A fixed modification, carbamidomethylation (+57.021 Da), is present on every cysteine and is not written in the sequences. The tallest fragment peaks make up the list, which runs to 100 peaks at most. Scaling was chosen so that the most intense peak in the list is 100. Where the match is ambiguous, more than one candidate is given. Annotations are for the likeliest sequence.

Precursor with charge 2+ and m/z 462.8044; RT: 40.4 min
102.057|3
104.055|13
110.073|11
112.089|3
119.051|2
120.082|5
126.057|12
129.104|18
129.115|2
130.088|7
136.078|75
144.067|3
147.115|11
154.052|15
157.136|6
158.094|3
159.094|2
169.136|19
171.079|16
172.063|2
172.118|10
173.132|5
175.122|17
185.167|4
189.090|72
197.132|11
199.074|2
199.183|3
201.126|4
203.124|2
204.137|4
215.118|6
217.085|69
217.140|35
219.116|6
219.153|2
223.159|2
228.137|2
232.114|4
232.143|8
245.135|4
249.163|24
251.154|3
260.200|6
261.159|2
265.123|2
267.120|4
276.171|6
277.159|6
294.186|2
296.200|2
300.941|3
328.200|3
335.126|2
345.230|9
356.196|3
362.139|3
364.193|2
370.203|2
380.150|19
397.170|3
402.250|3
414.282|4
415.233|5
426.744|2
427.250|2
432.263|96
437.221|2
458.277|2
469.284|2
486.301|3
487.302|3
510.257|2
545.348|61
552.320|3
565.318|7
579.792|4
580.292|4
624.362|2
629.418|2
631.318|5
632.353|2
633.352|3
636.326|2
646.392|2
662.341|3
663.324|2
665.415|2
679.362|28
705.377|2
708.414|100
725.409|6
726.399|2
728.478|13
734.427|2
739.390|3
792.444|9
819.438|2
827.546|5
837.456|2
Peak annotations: 147.115 -> y1 +K; 260.200 -> y2 +I; 629.418 -> y5 +QQI; 728.478 -> y6 +V; 827.546 -> y7 +V; 414.282 -> y7^2; 197.132 -> b2 +PV; 296.200 -> b3 +V; 552.320 -> b5 +QQ; 665.415 -> b6 +I; 129.104 -> y1-18; 130.088 -> y1-17; 169.136 -> a2
Match: PVVQQIIK [0.65]; alternatively other [0.35]
Measured neutral mass: 923.594 Da

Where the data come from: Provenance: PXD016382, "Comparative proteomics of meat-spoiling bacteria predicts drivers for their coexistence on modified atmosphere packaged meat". Sample conditions: material: bacterial cells; medium: meat simulation medium; time: exponential growth phase. Digested with trypsin. Setup: Q Exactive HF-X, HCD.